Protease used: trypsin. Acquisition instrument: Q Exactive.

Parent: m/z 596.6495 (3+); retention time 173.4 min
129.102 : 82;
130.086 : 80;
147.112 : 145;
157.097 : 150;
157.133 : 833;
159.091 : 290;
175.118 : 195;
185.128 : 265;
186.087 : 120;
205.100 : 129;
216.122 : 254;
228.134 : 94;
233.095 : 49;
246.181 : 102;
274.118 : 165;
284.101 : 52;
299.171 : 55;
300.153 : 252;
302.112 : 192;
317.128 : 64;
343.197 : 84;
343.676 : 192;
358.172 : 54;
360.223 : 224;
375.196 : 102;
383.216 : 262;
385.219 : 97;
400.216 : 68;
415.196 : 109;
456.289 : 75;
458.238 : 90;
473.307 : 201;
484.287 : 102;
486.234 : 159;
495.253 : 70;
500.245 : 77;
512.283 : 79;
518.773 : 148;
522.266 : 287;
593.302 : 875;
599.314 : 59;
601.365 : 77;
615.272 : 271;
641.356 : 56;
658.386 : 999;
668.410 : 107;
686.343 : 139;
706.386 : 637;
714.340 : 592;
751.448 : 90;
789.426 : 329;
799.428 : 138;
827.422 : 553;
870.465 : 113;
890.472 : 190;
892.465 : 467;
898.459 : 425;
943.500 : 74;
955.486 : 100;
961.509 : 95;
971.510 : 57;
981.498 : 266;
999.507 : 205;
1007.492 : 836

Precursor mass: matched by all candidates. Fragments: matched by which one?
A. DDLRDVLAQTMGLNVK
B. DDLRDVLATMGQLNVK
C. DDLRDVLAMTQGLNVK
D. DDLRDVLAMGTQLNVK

B, namely DDLRDVLATMGQLNVK.

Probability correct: 99%
Assigned peaks: 129.102 = y1-H2O+; 130.086 = y1-NH3+; 147.112 = y1+; 246.181 = y2+; 299.171 = int. GQL; 317.128 = int. MGQ; 343.197 = y3-NH3+; 360.223 = y3+; 385.219 = int. DLR; 473.307 = y4+; 484.287 = int. LRDV; 500.245 = b4+; 601.365 = y5+; 615.272 = b5+; 641.356 = y6-NH3+; 658.386 = y6+; 686.343 = a6+; 714.340 = b6+; 789.426 = y7+; 799.428 = a7+; 827.422 = b7+; 870.465 = a8+; 890.472 = y8+; 898.459 = b8+; 943.500 = y9-H2O+; 961.509 = y9+; 971.510 = a9+; 981.498 = b9-H2O+; 999.507 = b9+
Another precursor seems to contribute: AIDWLAFAER [z=2] - 175.118 = y1+; 185.128 = b2+; 300.153 = b3+; 375.196 = y3+; 486.234 = b4+; 522.266 = y4+; 593.302 = y5+; 599.314 = b5+; 706.386 = y6+; 892.465 = y7+; 1007.492 = y8+